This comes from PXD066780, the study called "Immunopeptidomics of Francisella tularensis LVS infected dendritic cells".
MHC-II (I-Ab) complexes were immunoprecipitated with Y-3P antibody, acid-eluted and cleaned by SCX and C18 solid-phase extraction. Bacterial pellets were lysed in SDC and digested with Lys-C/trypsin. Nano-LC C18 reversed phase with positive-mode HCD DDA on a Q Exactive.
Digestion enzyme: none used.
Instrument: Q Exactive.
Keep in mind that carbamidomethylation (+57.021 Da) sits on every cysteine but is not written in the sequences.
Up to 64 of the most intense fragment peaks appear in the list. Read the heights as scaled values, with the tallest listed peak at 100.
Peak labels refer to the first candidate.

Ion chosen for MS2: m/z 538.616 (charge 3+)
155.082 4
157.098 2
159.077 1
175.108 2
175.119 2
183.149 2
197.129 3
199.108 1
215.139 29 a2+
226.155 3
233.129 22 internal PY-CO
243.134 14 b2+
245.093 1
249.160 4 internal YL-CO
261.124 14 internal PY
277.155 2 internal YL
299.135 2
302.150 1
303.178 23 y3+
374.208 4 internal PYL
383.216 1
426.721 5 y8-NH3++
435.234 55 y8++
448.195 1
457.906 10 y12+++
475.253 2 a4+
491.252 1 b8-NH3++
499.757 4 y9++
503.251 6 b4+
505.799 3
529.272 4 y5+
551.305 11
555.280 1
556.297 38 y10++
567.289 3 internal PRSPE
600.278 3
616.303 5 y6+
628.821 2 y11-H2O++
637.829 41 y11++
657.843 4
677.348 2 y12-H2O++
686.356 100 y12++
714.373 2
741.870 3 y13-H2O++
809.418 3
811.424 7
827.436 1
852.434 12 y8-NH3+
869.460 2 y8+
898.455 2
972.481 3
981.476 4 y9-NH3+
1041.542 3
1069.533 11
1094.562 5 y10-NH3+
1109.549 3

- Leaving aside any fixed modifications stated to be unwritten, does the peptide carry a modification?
  No modification to report.

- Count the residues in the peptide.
  14 amino acid residues.

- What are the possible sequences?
    LEPYLEPRSPEARG (0.99)